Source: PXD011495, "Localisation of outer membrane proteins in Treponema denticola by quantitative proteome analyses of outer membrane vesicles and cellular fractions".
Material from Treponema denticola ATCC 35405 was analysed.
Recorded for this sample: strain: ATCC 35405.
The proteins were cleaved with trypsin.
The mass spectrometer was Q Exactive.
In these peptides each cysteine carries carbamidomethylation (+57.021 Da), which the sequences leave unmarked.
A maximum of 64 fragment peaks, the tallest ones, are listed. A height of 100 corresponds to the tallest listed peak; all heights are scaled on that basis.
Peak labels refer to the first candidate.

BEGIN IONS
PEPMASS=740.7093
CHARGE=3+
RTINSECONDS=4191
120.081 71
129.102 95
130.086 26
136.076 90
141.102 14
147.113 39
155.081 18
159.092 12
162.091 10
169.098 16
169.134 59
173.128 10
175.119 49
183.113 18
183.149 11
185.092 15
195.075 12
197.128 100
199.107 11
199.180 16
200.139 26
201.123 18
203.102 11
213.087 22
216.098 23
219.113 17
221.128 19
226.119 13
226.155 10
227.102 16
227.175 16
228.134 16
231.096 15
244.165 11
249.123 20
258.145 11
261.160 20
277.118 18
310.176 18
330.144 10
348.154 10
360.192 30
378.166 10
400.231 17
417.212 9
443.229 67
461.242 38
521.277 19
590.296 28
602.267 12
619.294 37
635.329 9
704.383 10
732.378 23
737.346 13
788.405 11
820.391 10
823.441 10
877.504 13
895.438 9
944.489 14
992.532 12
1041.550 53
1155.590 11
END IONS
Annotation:
mz,ion
120.08,Imm-F
129.10,y1-H2O
130.09,y1-NH3
136.08,Imm-Y
147.11,y1
155.08,internal PG
169.13,a2
197.13,b2
200.14,internal NI-CO
203.10,internal ET-CO
213.09,internal ET-H2O
216.10,internal TN
221.13,internal TF-CO
228.13,internal NI
231.10,internal ET
249.12,internal TF
277.12,internal FE
310.18,y2
360.19,b3
378.17,internal TFE
443.23,b4-H2O
461.24,b4
521.28,y9++
590.30,b5-H2O
619.29,internal PGVNNH
737.35,b6
788.41,y6
820.39,b7-H2O
944.49,y8
1041.55,y9
1155.59,y10
Peptide: (+26)-LGYTFETNINPGVNNHIYK - strong, 90%
Calculated monoisotopic mass: 2219.1011 Da
Precursor error: +2.2 ppm
Backbone bonds with an ion: 10 of 18
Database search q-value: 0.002
Protein match: Uncharacterized protein (TDE_1231, Q73NC4)
Position in protein: 510-528
Protein's organism: Treponema denticola
Stretches of unproven order: L1-G2, F5-E6, T7-I9, G12-V13, N14-I17